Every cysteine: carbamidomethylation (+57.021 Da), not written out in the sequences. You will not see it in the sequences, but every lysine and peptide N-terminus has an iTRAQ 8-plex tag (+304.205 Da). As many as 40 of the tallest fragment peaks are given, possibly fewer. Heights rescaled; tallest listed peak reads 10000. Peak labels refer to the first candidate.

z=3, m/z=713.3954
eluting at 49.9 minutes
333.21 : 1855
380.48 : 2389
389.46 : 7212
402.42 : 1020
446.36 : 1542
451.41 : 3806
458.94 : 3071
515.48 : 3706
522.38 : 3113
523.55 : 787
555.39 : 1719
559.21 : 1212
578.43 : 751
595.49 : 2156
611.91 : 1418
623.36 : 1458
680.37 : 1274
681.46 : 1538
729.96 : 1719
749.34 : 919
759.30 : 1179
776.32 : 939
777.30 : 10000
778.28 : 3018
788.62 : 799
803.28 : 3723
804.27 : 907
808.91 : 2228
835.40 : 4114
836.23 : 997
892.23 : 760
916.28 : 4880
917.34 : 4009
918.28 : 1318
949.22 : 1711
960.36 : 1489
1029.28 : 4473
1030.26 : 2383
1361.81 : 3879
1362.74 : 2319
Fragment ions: 451.41 = y1 +K; 522.38 = y2 +A; 623.36 = y3 +T; 680.37 = y4 +G; 777.30 = y5 +P; 389.46 = y5^2; 892.23 = y6 +D; 949.22 = y7 +G; 555.39 = y8^2 +C; 611.91 = y9^2 +L; 803.28 = b5; 916.28 = b6 +L; 1029.28 = b7 +L; 515.48 = b7^2; 595.49 = b8^2 +C; 681.46 = b10^2 +GD; 729.96 = b11^2 +P; 808.91 = b13^2 +GT; 759.30 = y5-H2O; 749.34 = b12-H2O^2; 835.40 = b14-H2O^2; 523.55 = y2 M+1; 778.28 = y5 M+1; 804.27 = b5 M+1; 1030.26 = b7 M+1
Proposed peptides:
* GDINVLLCGDPGTAK [almost certain, 99%]
Elemental formula: C78[13C]14H156N24[15N]2O29S | Calculated monoisotopic mass: 2137.1663 Da | Precursor mass error: -0.9 ppm | Intensity explained: 72% | Cleavages seen: 10 of 14 | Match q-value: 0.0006 | Protein: DNA replication licensing factor MCM2 (Mcm2, D3ZP96) | Observed mass: 2137.164 Da

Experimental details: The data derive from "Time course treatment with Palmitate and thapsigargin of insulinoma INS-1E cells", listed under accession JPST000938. The sample was taken from Rattus rattus. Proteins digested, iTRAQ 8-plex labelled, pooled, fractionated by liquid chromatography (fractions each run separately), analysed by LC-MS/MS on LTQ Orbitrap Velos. Recorded for this sample: material: INS-1E insulinoma cells; strain: INS-1E. The peptides come from proteins digested with trypsin. Instrument and fragmentation method: LTQ Orbitrap Velos, CID. Fragment m/z values are accurate only to about 0.5.